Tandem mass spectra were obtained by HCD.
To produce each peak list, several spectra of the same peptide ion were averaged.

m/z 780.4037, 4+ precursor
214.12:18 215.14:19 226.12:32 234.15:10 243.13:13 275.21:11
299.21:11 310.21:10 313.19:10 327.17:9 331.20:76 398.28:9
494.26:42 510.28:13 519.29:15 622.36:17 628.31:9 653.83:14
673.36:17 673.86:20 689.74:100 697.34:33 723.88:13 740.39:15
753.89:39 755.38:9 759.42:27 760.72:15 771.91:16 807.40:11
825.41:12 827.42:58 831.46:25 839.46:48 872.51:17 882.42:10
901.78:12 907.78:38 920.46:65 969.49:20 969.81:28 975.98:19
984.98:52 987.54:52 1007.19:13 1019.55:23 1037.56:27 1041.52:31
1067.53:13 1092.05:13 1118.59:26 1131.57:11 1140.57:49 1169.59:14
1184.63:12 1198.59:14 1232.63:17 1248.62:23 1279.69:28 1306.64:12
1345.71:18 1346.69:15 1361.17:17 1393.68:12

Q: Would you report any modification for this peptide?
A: Yes, it bears carbamidomethylation on C18.

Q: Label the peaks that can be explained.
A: 234.15 = y2 +SK; 331.20 = y3 +P; 494.26 = y4 +Y; 759.42 = y6 +HK; 1169.59 = y9 +C(cam)HI; 1306.64 = y10 +H; 653.83 = y10 2+; 1393.68 = y11 +S; 697.34 = y11 2+; 753.89 = y12 2+ +L; 827.42 = y13 2+ +F; 920.46 = y14 2+ +W; 984.98 = y15 2+ +E; 1041.52 = y16 2+ +L; 1092.05 = y17 2+ +T; 1140.57 = y18 2+ +P; 760.72 = y18 3+; 1248.62 = y20 2+ +TD; 1361.17 = y22 2+ +PQ; 907.78 = y22 3+; 969.49 = y24 3+ +GK; 1007.19 = y25 3+ +L; 398.28 = b4; 839.46 = b8; 1037.56 = b10 +PT; 519.29 = b10 2+; 1279.69 = b12 +LE; 313.19 = y3-H2O; 975.98 = y15-H2O 2+; 1131.57 = y18-H2O 2+; 1019.55 = b10-H2O; 510.28 = b10-H2O 2+; 215.14 = internal TL; 226.12 = internal PQ; 243.13 = internal LE; 299.21 = internal LGK; 327.17 = internal PQT; 969.81 = y24 3+ isotope

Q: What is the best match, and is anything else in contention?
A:
1. VLGKPQTDPTLEWFLSHC(cam)HIHKYPSK, probability 0.99

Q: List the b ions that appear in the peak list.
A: b4, b8, b10 and b12.

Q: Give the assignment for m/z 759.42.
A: Ion: y6. m/z: 759.42. Corresponds to the last 6 residues (HKYPSK), charge 1+.

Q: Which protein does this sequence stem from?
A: DNA-binding transcriptional dual regulator CRP (crp, P0ACJ8), residues 2 to 27.